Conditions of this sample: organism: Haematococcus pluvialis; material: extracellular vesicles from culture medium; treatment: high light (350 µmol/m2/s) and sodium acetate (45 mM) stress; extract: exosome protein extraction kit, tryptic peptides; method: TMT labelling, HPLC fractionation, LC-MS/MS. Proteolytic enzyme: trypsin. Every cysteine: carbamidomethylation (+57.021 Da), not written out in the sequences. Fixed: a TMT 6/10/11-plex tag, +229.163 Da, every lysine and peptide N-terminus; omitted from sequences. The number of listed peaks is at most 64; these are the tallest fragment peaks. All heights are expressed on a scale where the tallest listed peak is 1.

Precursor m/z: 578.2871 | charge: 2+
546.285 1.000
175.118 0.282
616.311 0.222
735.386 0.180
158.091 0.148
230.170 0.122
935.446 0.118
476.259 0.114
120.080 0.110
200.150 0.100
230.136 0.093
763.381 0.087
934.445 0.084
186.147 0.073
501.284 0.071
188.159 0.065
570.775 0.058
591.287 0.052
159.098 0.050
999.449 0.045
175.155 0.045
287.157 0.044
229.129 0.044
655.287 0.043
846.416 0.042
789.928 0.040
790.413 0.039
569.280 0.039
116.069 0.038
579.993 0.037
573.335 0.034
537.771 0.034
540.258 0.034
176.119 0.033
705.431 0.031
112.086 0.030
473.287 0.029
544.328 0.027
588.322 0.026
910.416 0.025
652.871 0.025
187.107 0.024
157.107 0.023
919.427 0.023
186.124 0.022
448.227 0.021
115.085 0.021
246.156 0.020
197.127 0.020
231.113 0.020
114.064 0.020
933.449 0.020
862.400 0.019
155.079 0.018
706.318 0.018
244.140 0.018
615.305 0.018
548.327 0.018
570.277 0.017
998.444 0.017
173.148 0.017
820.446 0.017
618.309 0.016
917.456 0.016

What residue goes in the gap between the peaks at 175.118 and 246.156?
The spacing of 71.038 matches alanine (A), whose residue mass is 71.037.

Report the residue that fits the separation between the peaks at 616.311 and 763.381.
It works out to 147.070, which fits phenylalanine (F) (residue mass 147.068).

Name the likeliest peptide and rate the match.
{"GVDDFM[Oxidation]AR": 0.99}

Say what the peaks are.
- prec-CH4SO²⁺, 546.285
- y(1), 175.118
- b(4), 616.311
- a(5), 735.386
- y(1)-NH3, 158.091
- intact tag, 230.170
- y(4)-CH4SO, 476.259
- F immonium, 120.080
- b(5), 763.381
- b(3), 501.284
- y(5)-CH4SO, 591.287
- y(2)-NH3, 229.129
- y(5), 655.287
- b(6)-CH4SO, 846.416
- prec-H2O²⁺, 569.280
- y(4), 540.258
- R-NH3 immonium, 112.086
- a(3), 473.287
- b(6), 910.416
- y(1)-H2O, 157.107
- y(2), 246.156
- b(7)-CH4SO, 917.456

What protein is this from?
LCIB_C_CA domain-containing protein (HaLaN_17001, A0A699ZCW7, Haematococcus lacustris), residues 212 to 219 (shared; other genes: 2).

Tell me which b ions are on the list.
b3, b4, b5 and b6.